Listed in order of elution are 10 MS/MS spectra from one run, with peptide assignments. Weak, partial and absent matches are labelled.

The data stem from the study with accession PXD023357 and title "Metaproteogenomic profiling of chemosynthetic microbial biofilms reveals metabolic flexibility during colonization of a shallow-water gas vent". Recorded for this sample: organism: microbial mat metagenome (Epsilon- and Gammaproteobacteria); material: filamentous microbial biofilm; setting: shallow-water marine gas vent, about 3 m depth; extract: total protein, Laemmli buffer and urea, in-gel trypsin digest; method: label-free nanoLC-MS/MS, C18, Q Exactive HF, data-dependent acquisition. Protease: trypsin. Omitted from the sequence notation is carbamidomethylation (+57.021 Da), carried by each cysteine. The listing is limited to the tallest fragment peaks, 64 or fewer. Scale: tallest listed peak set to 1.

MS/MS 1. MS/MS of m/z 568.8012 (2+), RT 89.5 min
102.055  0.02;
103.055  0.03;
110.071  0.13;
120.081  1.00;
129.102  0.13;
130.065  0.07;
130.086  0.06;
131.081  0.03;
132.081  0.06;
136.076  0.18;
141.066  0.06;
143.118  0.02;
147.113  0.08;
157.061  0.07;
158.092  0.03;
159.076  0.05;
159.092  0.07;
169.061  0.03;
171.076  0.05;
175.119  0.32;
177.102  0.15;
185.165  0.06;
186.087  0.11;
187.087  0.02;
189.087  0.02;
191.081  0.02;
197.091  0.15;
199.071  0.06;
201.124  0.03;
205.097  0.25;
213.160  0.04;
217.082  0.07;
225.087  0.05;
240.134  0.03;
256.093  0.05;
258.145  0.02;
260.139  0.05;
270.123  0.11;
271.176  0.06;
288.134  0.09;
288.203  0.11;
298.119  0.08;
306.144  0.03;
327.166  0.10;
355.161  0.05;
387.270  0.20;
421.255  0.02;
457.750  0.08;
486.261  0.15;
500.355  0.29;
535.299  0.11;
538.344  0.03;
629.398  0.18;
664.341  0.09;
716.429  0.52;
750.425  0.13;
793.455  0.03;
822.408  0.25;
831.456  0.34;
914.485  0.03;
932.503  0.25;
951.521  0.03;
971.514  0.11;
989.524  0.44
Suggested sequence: unassigned

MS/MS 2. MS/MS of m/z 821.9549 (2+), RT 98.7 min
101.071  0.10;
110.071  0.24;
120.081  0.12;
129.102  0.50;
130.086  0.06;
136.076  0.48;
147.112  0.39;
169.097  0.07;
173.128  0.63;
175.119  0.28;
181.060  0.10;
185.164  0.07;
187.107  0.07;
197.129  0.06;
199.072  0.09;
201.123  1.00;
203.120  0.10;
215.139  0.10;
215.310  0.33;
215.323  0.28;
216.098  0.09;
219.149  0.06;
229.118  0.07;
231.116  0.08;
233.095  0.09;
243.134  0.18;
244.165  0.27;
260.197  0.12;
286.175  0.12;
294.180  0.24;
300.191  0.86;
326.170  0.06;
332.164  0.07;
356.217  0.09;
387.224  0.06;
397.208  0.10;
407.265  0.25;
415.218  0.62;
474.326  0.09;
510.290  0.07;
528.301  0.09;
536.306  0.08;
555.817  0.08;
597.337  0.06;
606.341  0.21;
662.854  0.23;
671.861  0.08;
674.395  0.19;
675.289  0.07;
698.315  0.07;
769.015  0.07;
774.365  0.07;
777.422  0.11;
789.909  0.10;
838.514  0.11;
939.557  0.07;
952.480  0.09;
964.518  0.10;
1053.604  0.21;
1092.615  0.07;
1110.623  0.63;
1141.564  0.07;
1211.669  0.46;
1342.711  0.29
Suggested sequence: SIVMTGGGTGGHLTIIK at M+1
Probability correct: 99%
Runners-up: none close
Labelled peaks: 110.071 -> H immonium; 129.102 -> y1-H2O; 130.086 -> y1-NH3; 147.112 -> y1; 173.128 -> a2; 197.129 -> internal LT-H2O; 201.123 -> b2; 203.120 -> internal VM-CO; 215.139 -> internal LT; 216.098 -> internal TGG; 231.116 -> internal VM; 233.095 -> internal MT; 260.197 -> y2; 300.191 -> b3; 332.164 -> internal VMT; 474.326 -> y4; 555.817 -> y12(2+); 597.337 -> y13-H2O(2+); 606.341 -> y13(2+); 662.854 -> y14-H2O(2+); 671.861 -> y14(2+); 838.514 -> y8; 939.557 -> y9; 1053.604 -> y11; 1092.615 -> y12-H2O; 1110.623 -> y12; 1211.669 -> y13; 1342.711 -> y14

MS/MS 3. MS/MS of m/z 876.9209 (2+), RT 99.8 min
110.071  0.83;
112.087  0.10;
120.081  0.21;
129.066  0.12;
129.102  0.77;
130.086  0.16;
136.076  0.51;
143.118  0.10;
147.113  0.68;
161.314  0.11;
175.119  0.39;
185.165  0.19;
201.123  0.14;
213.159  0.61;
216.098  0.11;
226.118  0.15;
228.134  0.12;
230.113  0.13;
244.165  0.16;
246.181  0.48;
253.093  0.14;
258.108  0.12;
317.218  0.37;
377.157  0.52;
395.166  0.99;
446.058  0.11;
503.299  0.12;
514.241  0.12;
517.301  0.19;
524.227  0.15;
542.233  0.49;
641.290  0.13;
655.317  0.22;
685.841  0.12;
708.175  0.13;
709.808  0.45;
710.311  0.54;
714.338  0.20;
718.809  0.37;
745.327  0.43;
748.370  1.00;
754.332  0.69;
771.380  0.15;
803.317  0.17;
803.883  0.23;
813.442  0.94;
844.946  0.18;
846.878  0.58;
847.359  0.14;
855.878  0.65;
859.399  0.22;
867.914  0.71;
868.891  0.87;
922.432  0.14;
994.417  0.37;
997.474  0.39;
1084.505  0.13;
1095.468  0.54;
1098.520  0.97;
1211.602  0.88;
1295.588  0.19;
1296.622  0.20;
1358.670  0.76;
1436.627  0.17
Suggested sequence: EQHFITGAQAMAEAVK with a sodium ion in place of a proton (+21.982 Da); the site is not settled
Probability correct: 90%
Runners-up: none close
Labelled peaks: 110.071 -> H immonium; 120.081 -> F immonium; 129.066 -> internal GA; 129.102 -> y1-H2O; 130.086 -> y1-NH3; 147.113 -> y1; 230.113 -> a2; 246.181 -> y2; 258.108 -> b2; 317.218 -> y3; 377.157 -> b3-H2O; 395.166 -> b3; 514.241 -> a4; 524.227 -> b4-H2O; 542.233 -> b4; 655.317 -> b5; 709.808 -> b13-H2O(2+); 710.311 -> b13-H2O(2+) iso1; 718.809 -> b13(2+); 745.327 -> b14-H2O(2+); 748.370 -> y14(2+); 754.332 -> b14(2+); 867.914 -> precursor-H2O(2+); 922.432 -> y9-H2O; 997.474 -> y10; 1098.520 -> y11; 1211.602 -> y12; 1358.670 -> y13; 1436.627 -> b13

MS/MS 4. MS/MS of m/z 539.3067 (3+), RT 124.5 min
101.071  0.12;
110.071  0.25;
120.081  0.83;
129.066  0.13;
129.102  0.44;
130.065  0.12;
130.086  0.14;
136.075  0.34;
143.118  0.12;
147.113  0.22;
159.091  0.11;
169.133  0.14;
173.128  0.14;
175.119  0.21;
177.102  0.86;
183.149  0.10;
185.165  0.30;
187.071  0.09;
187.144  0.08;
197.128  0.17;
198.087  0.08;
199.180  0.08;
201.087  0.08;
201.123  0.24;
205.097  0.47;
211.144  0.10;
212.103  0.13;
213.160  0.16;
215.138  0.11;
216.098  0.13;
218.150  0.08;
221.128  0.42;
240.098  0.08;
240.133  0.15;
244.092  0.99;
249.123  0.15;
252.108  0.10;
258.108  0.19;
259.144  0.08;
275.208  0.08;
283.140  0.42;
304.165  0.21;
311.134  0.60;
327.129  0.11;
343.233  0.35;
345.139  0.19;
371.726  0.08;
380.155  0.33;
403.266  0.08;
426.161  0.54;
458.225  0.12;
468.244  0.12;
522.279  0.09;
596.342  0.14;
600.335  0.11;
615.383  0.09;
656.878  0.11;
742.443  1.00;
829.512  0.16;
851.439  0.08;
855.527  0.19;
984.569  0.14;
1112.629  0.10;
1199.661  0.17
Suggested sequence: no confident match

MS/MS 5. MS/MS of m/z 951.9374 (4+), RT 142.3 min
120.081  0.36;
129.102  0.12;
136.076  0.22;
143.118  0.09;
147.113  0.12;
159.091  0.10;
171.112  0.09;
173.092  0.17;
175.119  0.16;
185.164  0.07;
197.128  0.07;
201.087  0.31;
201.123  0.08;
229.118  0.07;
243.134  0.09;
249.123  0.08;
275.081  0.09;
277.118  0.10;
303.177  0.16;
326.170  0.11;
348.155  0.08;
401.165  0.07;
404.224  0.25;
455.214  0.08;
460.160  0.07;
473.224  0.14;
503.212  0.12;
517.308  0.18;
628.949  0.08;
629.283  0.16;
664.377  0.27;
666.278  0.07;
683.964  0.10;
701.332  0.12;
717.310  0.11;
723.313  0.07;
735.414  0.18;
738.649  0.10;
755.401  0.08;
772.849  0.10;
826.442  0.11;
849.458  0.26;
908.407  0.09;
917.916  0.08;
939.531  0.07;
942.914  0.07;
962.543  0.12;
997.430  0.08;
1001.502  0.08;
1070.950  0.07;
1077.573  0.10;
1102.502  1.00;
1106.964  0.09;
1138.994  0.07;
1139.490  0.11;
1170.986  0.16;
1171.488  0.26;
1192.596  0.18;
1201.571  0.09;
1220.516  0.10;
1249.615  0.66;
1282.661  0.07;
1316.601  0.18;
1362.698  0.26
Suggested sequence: AEFEGN[+0.9840]VSFDECSKEEYIKQMDDLLASHGVLDK
Probability correct: 40%
Runners-up: AEFEGNVSFDECSKEEYIKQ[+0.9840]MDDLLASHGVLDK - 10%
Labelled peaks (best match): 120.081 -> F immonium; 129.102 -> y1-H2O; 136.076 -> Y immonium; 147.113 -> y1; 173.092 -> a2; 201.087 -> b2; 348.155 -> b3; 755.401 -> y7; 826.442 -> y8; 939.531 -> y9; 1282.661 -> y12

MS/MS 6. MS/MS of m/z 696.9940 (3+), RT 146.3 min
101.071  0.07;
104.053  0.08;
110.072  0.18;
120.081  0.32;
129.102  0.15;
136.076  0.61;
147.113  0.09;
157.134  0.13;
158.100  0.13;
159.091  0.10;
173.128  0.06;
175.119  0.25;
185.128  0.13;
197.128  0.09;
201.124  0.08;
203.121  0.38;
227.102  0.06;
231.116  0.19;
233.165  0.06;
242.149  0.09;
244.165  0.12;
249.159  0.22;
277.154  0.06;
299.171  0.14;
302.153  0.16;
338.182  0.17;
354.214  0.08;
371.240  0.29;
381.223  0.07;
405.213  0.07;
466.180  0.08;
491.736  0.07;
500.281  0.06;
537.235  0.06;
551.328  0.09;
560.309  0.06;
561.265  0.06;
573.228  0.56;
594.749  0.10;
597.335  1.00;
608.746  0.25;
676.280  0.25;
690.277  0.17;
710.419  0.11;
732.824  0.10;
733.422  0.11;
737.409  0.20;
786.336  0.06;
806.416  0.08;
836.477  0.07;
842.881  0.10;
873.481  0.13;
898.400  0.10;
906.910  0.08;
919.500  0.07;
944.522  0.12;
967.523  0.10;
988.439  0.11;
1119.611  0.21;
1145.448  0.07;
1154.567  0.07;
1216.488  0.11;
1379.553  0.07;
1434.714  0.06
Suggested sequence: IYELMNAVDEYIPEPVR with a potassium ion in place of a proton (+37.956 Da) (unlocalised)
Probability correct: 90%
Runners-up: none close
Labelled peaks: 104.053 -> M immonium; 136.076 -> Y immonium; 175.119 -> y1; 249.159 -> a2; 277.154 -> b2; 299.171 -> y5(2+); 354.214 -> y3-NH3; 371.240 -> y3; 500.281 -> y4; 597.335 -> y5; 710.419 -> y6; 873.481 -> y7; 898.400 -> y15-NH3(2+); 906.910 -> y15(2+); 988.439 -> y16(2+); 1216.488 -> b10; 1379.553 -> b11

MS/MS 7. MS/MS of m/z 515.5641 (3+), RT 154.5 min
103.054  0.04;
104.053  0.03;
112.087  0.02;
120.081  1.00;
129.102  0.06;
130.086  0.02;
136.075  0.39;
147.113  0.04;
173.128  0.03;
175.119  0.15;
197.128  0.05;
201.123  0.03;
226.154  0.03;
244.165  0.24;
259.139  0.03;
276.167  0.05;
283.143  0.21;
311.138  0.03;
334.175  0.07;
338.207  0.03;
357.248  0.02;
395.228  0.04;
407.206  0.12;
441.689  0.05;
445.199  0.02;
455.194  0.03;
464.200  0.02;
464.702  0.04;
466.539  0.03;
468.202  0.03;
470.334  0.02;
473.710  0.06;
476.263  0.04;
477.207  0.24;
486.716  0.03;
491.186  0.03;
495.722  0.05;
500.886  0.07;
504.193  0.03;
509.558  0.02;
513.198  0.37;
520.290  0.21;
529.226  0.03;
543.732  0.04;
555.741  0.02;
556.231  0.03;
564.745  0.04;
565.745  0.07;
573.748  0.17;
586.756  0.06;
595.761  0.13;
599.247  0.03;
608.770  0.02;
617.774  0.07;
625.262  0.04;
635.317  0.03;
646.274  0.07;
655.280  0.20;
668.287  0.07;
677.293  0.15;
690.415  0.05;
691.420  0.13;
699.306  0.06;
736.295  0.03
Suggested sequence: FYAETLFDLMTR with a calcium ion in place of two protons (+37.947 Da); the site is not settled
Probability correct: 90%
Runners-up: none close
Labelled peaks: 104.053 -> M immonium; 112.087 -> R-NH3 immonium; 120.081 -> F immonium; 136.075 -> Y immonium; 175.119 -> y1; 259.139 -> y2-NH3; 276.167 -> y2; 283.143 -> a2; 311.138 -> b2; 407.206 -> y3; 466.539 -> y11(3+); 509.558 -> precursor-H2O(3+); 520.290 -> y4; 573.748 -> y9-NH3(2+); 608.770 -> y10-H2O(2+); 617.774 -> y10(2+); 699.306 -> y11(2+)

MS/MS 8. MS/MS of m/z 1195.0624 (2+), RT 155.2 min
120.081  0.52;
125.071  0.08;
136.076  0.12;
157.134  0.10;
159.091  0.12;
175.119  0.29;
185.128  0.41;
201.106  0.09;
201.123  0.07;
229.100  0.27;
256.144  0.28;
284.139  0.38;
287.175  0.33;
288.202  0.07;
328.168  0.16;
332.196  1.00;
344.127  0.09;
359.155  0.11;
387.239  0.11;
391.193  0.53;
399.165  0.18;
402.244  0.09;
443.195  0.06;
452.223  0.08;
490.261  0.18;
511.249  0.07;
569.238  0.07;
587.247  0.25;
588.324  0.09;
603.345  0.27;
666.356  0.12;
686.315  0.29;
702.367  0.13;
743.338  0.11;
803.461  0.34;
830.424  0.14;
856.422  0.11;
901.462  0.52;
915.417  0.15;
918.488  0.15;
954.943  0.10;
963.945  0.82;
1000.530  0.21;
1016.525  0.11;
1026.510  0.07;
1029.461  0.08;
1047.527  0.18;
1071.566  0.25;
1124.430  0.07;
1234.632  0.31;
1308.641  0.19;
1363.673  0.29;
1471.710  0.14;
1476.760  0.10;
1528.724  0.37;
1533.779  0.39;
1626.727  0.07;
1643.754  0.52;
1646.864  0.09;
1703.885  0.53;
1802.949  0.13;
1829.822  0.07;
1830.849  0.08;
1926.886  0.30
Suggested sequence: IAFMPWN[+0.9840]GYNFEDSILVSER
Probability correct: 99%
Runners-up: none close
Labelled peaks: 120.081 -> F immonium; 136.076 -> Y immonium; 157.134 -> a2; 159.091 -> W immonium; 175.119 -> y1; 185.128 -> b2; 201.106 -> internal MP-CO; 201.123 -> internal SI; 229.100 -> internal MP; 256.144 -> internal PW-CO; 284.139 -> internal PW; 332.196 -> b3; 391.193 -> y3; 399.165 -> internal PWN[+0.9840]; 490.261 -> y4; 603.345 -> y5; 803.461 -> y7; 901.462 -> y8-NH3; 915.417 -> y15(2+); 918.488 -> y8; 954.943 -> y16-H2O(2+); 963.945 -> y16(2+); 1029.461 -> y17(2+); 1047.527 -> y9; 1308.641 -> y11; 1471.710 -> y12; 1528.724 -> y13; 1626.727 -> y14-NH3; 1643.754 -> y14; 1829.822 -> y15; 1926.886 -> y16

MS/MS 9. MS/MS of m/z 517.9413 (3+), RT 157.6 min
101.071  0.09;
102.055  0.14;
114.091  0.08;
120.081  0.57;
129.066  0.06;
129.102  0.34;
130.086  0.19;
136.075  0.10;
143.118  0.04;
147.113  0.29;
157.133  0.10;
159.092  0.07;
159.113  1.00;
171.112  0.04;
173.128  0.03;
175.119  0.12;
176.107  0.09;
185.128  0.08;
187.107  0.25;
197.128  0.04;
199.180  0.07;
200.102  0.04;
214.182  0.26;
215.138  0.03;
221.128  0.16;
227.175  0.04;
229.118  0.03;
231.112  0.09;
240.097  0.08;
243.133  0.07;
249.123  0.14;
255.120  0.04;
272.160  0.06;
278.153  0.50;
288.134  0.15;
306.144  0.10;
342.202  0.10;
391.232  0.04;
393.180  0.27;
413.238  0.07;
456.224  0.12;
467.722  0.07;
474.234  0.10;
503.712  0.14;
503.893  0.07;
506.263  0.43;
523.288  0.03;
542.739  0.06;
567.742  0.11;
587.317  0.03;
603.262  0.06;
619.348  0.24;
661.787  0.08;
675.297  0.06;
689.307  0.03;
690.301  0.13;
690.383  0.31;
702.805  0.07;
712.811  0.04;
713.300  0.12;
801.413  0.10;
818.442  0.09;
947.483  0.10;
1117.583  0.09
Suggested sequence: SVFTGLEQAILDMK
Probability correct: 90%
Runners-up: none close
Labelled peaks: 101.071 -> Q immonium; 102.055 -> E immonium; 120.081 -> F immonium; 129.102 -> y1-H2O; 130.086 -> y1-NH3; 143.118 -> internal GL-CO; 147.113 -> y1; 157.133 -> internal AI-CO; 159.113 -> a2; 171.112 -> internal GL; 185.128 -> internal AI; 187.107 -> b2; 199.180 -> internal IL-CO; 200.102 -> internal QA; 215.138 -> internal LE-CO; 221.128 -> internal FT-CO; 227.175 -> internal IL; 229.118 -> internal LD; 231.112 -> internal FT-H2O; 243.133 -> internal LE; 249.123 -> internal FT; 272.160 -> internal TGL; 278.153 -> y2; 288.134 -> internal FTG-H2O; 306.144 -> internal FTG; 342.202 -> internal ILD; 393.180 -> y3; 413.238 -> internal AILD; 474.234 -> b5-H2O; 506.263 -> y4; 587.317 -> b6-H2O; 619.348 -> y5; 690.383 -> y6; 801.413 -> y7-NH3; 818.442 -> y7; 947.483 -> y8; 1117.583 -> y10

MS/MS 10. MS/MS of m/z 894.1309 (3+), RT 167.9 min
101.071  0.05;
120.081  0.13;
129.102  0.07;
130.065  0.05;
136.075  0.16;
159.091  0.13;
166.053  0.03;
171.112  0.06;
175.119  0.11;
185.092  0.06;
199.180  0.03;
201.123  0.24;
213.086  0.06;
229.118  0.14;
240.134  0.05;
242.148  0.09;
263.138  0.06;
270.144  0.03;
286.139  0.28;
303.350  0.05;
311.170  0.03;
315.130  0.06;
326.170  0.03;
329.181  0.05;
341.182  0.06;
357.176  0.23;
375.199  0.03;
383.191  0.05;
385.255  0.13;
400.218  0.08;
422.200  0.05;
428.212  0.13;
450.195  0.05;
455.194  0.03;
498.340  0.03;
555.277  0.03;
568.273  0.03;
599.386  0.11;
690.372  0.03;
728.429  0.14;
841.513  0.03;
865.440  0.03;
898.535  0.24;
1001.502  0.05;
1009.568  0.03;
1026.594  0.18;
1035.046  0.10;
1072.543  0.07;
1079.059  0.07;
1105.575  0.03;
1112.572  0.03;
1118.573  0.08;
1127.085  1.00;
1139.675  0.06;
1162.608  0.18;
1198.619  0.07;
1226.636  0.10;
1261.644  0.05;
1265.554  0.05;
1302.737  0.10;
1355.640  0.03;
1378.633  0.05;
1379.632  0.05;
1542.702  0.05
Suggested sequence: none found